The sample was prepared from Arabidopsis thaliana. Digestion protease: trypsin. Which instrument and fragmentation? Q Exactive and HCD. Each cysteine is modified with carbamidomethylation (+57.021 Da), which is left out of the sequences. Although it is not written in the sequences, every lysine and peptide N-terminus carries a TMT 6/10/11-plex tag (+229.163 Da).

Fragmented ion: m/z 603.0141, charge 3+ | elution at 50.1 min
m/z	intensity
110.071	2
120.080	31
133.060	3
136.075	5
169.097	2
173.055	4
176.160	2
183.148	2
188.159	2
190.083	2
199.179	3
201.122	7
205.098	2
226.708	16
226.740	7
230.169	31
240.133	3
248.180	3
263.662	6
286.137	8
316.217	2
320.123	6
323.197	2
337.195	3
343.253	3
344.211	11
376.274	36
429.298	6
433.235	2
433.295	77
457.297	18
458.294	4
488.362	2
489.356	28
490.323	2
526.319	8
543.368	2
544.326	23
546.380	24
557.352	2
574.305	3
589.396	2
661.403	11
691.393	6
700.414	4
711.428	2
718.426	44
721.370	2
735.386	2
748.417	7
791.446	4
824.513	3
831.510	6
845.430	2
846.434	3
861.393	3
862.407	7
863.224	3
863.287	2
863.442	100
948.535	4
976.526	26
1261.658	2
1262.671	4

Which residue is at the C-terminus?
Lysine (K)

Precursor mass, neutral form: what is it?
1806.020 Da, found by subtracting 1.00728 from the m/z and multiplying the difference by 3.

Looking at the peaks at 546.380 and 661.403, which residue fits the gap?
Between the peaks lies a gap of 115.023, matching aspartate (D), for which the residue mass is 115.027.

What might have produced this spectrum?
NISFGDLLGDLGK
How sure: 99%

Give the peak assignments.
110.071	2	none
120.080	31	Imm-F
133.060	3	none
136.075	5	none
169.097	2	none
173.055	4	internal-GD
176.160	2	none
183.148	2	none
188.159	2	none
190.083	2	none
199.179	3	none
201.122	7	internal-IS
205.098	2	internal-FG
226.708	16	none
226.740	7	none
230.169	31	whole tag
240.133	3	none
248.180	3	none
263.662	6	none
286.137	8	internal-GDL
316.217	2	a1
320.123	6	internal-FGD
323.197	2	none
337.195	3	none
343.253	3	none
344.211	11	b1
376.274	36	y1
429.298	6	a2
433.235	2	none
433.295	77	y2
457.297	18	b2
458.294	4	b2 isotope
488.362	2	none
489.356	28	none
490.323	2	none
526.319	8	b3-H2O
543.368	2	none
544.326	23	b3
546.380	24	y3
557.352	2	none
574.305	3	none
589.396	2	none
661.403	11	y4
691.393	6	b4
700.414	4	y5-H2O
711.428	2	none
718.426	44	y5
721.370	2	none
735.386	2	none
748.417	7	b5
791.446	4	none
824.513	3	none
831.510	6	y6
845.430	2	b6-H2O
846.434	3	none
861.393	3	none
862.407	7	none
863.224	3	none
863.287	2	none
863.442	100	b6
948.535	4	a7
976.526	26	b7
1261.658	2	b10
1262.671	4	none